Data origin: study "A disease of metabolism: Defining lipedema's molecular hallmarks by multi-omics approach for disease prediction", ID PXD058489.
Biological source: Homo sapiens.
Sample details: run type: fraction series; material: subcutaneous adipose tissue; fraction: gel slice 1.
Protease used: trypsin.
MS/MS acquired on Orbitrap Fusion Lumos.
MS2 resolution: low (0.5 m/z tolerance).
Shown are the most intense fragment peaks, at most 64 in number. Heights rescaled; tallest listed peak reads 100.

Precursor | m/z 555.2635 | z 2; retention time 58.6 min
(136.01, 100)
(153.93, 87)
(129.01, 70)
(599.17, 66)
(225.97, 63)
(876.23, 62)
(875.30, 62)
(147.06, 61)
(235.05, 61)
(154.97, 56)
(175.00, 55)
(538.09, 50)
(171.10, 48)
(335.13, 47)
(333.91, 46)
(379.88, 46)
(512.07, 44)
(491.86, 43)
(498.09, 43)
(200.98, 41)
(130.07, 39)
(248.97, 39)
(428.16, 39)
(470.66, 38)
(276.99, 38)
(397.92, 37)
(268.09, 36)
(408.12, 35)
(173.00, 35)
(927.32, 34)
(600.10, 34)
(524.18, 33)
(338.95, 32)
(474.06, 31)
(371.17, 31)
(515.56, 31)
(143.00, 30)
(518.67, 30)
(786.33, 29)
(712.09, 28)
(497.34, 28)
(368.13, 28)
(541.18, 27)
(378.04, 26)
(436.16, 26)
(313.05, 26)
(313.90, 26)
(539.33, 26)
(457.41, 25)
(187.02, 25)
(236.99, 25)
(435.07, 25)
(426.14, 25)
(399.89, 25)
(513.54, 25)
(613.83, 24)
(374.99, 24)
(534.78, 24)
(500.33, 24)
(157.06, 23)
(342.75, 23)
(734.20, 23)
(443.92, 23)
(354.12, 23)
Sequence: SM(+15.99)YITYSTK
ID confidence: near certain
Modified residues: oxidation on M2 | Chemical formula: C49H76N10O17S | Calculated mass: 1108.5111 Da | Bond coverage: 6 of 8 | Protein match: Thiamine transporter 2 (SLC19A3, Q9BZV2) | Protein's organism: Homo sapiens | Measured neutral mass: 1108.512 Da | Residues the ladder does not order: S1-M2, S7-T8
Peak annotations: 136.01 -> Y immonium | 129.01 -> y1-H2O | 599.17 -> y5 | 875.30 -> y7 | 147.06 -> y1 | 235.05 -> b2 | 335.13 -> y3 | 498.09 -> y4 | 397.92 -> b3 | 600.10 -> y5 isotope | 712.09 -> y6